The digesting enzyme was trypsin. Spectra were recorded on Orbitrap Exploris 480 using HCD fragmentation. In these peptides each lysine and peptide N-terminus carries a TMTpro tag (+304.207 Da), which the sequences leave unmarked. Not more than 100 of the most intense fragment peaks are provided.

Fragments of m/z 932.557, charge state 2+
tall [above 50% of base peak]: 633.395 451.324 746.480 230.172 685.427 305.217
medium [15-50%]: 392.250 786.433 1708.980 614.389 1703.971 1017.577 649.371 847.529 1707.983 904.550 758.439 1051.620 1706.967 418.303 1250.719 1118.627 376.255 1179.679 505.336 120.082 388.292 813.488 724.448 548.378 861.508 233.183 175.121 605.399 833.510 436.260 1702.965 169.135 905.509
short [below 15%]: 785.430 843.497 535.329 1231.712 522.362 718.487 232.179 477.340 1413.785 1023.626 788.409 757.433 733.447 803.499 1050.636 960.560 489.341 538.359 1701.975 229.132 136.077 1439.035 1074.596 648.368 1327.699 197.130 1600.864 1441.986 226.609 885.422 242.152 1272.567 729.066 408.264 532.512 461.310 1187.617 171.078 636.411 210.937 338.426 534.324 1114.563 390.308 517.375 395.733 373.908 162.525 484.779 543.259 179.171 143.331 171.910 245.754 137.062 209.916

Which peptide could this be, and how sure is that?
SLQLTGFQAYK
Confidence: high

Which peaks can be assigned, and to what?
b3: 633.395
y1: 451.324
b4: 746.480
y3: 685.427
intact tag: 305.217
b1: 392.250
y2: 614.389
y6: 1017.577
b5: 847.529
b6: 904.550
b7: 1051.620
b9: 1250.719
y7: 1118.627
b8: 1179.679
b2: 505.336
F immonium: 120.082
y4: 813.488
a3: 605.399
y8: 1231.712
a4: 718.487
a2: 477.340
b10: 1413.785
a7: 1023.626
y5: 960.560
Y immonium: 136.077
internal LQ: 242.152

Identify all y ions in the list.
y1, y2, y3, y4, y5, y6, y7 and y8.